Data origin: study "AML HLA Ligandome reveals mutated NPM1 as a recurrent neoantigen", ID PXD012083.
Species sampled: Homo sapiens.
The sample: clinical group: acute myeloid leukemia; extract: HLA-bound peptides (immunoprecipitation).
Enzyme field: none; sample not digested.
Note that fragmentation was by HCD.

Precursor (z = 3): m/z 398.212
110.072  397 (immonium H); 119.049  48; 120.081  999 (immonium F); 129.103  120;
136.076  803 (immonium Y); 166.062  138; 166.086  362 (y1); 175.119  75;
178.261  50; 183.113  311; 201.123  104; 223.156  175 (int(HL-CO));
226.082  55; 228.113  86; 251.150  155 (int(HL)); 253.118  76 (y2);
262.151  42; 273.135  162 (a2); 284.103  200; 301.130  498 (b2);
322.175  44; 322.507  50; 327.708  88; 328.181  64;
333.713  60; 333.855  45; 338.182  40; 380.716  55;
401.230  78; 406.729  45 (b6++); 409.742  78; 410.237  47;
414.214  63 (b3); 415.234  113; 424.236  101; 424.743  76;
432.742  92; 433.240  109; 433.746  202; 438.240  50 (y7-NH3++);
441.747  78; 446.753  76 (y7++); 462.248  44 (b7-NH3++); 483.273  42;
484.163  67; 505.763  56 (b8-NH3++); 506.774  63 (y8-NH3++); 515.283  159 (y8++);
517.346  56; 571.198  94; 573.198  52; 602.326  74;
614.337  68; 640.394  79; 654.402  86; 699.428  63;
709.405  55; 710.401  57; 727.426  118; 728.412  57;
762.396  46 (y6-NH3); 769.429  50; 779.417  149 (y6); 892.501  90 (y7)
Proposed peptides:
#1 YHLKRNQSF	0.99
Theoretical neutral mass: 1191.6149 Da
Matched intensity: 55%
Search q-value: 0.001
Protein: Large ribosomal subunit protein uL15 (RPL27A, P46776)
Residues: 61-69
Organism: Homo sapiens
Precursor neutral mass: 1191.614 Da
Order taken from the database: K4-N6